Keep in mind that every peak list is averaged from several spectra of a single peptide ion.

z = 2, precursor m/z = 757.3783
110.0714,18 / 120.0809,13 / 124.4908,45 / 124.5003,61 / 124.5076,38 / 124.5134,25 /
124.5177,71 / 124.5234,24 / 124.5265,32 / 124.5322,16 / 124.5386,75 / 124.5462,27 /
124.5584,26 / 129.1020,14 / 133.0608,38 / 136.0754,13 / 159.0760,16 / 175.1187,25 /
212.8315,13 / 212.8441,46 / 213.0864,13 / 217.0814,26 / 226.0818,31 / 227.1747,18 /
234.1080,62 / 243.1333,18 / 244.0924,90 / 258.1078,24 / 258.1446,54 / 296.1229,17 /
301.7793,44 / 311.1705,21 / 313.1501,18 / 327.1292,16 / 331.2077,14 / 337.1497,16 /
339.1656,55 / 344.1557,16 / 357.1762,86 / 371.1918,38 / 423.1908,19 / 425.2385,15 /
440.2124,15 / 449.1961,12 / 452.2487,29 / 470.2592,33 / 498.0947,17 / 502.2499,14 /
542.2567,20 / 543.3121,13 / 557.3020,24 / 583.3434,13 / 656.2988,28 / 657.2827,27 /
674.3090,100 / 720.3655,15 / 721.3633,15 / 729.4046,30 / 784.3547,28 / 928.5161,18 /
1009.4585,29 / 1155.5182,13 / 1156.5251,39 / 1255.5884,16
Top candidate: ENLLLEQPQSQTN (0.99)
Modifications: none; Chemical formula: C63H104N18O25; Share of listed intensity explained: 40%; Bond coverage: 8 of 12; Order not fixed by the main ion series: E1-N2, E6-Q7, P8-Q9, S10-Q11
Matched peaks:
| m/z | ion |
|---|---|
| 133.0608 | y(1) |
| 217.0814 | y(2)-NH3 |
| 226.0818 | b(2)-H2O |
| 234.1080 | y(2) |
| 244.0924 | b(2) |
| 313.1501 | PQS internal |
| 339.1656 | b(3)-H2O |
| 344.1557 | y(3)-H2O |
| 357.1762 | b(3) |
| 371.1918 | LEQ internal |
| 449.1961 | y(4) |
| 452.2487 | b(4)-H2O |
| 470.2592 | b(4) |
| 542.2567 | PQSQT internal |
| 583.3434 | b(5) |
| 656.2988 | y(6)-H2O |
| 657.2827 | y(6)-NH3 |
| 674.3090 | y(6) |
| 784.3547 | y(7)-H2O |

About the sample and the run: The sample analysed here came from Escherichia coli. Fragmentation by HCD.